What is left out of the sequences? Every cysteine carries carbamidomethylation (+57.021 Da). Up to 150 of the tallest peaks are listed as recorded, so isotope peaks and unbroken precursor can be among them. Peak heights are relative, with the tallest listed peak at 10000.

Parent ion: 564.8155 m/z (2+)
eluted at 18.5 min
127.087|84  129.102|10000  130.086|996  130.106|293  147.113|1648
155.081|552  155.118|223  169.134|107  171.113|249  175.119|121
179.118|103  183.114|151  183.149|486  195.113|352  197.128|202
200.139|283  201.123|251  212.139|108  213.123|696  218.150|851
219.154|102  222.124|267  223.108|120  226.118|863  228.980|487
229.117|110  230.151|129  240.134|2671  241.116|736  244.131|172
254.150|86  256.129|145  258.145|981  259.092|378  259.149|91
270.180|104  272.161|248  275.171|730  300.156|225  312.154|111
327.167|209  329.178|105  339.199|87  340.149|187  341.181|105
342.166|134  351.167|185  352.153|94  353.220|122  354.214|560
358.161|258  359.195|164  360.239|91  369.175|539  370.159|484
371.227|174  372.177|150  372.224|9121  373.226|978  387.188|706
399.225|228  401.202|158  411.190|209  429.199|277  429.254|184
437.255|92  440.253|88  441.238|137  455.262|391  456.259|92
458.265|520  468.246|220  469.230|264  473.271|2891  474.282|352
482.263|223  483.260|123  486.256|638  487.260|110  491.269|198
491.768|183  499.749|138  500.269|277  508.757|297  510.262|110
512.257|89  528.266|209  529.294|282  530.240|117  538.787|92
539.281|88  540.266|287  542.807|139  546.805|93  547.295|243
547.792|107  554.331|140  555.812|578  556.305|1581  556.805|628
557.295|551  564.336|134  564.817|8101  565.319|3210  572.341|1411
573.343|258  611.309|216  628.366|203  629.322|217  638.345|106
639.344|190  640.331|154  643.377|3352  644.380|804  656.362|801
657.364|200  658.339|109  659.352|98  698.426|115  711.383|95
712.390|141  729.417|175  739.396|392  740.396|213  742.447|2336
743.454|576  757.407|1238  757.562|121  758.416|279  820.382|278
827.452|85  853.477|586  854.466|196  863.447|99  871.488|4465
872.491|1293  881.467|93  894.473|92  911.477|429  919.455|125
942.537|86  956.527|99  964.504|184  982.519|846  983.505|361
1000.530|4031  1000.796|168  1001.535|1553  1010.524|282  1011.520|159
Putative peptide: KEEVAVTPGAK
Assignment confidence: 99%
PTMs: none
Error: -1.9 ppm
Backbone bonds with an ion: 10 of 10
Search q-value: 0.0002
Neutral mass: 1127.616 Da
Order not shown by the fragments: none
Assignments: 127.087 internal PG-CO; 129.102 y1-H2O; 130.086 y1-NH3; 130.106 y1-H2O M+1; 147.113 y1; 155.081 internal PG; 171.113 internal VA; 200.139 y2-H2O; 201.123 y2-NH3; 218.150 y2; 219.154 y2 M+1; 226.118 internal PGA; 229.117 internal EV; 230.151 a2; 240.134 b2-H2O; 241.116 b2-NH3; 254.150 internal AVT-H2O; 256.129 internal TPG; 258.145 b2; 259.092 internal EE; 259.149 b2 M+1; 270.180 internal VAV; 272.161 internal AVT; 275.171 y3; 300.156 internal EVA; 327.167 internal TPGA; 340.149 internal EEV-H2O; 354.214 y4-H2O; 358.161 internal EEV; 359.195 a3; 369.175 b3-H2O; 370.159 b3-NH3; 371.227 internal VAVT; 372.224 y4; 373.226 y4 M+1; 387.188 b3; 399.225 internal EVAV; 429.199 internal EEVA; 455.262 y5-H2O; 468.246 b4-H2O; 469.230 b4-NH3; 473.271 y5; 486.256 b4; 487.260 b4 M+1; 529.294 a5; 539.281 b5-H2O; 540.266 b5-NH3; 554.331 y6-H2O; 555.812 parent-H2O^2+; 556.305 parent-NH3^2+; 556.805 parent-NH3^2+ M+1; 557.295 b5; 564.817 parent^2+; 565.319 parent^2+ M+1; 572.341 y6; 573.343 y6 M+1; 628.366 a6; 638.345 b6-H2O; 643.377 y7; 644.380 y7 M+1; 656.362 b6; 657.364 b6 M+1; 729.417 a7; 739.396 b7-H2O; 740.396 b7-H2O M+1; 742.447 y8; 743.454 y8 M+1; 757.407 b7; 758.416 b7 M+1; 853.477 y9-H2O; 854.466 b8; 871.488 y9; 872.491 y9 M+1; 911.477 b9; 964.504 b10-H2O; 982.519 b10; 983.505 y10-NH3; 1000.530 y10; 1001.535 y10 M+1

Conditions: Peptides were produced with trypsin as the protease. Run on Orbitrap Exploris 480, fragmented with HCD.